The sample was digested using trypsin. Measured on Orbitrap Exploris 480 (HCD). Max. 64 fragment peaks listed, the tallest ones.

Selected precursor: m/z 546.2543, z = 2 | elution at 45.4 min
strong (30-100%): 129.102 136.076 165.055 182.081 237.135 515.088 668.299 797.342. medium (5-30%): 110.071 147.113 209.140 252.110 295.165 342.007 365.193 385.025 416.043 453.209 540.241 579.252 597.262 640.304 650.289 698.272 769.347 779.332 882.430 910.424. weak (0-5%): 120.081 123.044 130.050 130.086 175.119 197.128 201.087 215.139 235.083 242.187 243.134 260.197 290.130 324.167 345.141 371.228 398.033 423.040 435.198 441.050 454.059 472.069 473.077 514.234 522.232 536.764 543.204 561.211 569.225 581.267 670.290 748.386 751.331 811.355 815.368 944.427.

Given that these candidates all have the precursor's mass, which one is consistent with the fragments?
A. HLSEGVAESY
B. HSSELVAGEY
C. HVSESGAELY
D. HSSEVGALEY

C: HVSESGAELY. b and y ions matched to peaks: 2 for A, 2 for B, 10 for C and 5 for D.

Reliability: very high, 99%
Ion assignments: 182.081 is y1+ | 295.165 is y2+ | 237.135 is b2+ | 324.167 is b3+ | 453.209 is b4+ | 540.241 is b5+ | 597.262 is b6+ | 668.299 is b7+ | 797.342 is b8+ | 910.424 is b9+ | 435.198 is b4-H2O+ | 522.232 is b5-H2O+ | 579.252 is b6-H2O+ | 290.130 is b6-H2O++ | 650.289 is b7-H2O+ | 779.332 is b8-H2O+ | 209.140 is a2+ | 640.304 is a7+ | 769.347 is a8+ | 882.430 is a9+ | 201.087 is int. AE | 215.139 is int. EL-CO | 243.134 is int. EL | 345.141 is int. ESGA | 110.071 is imm. H | 136.076 is imm. Y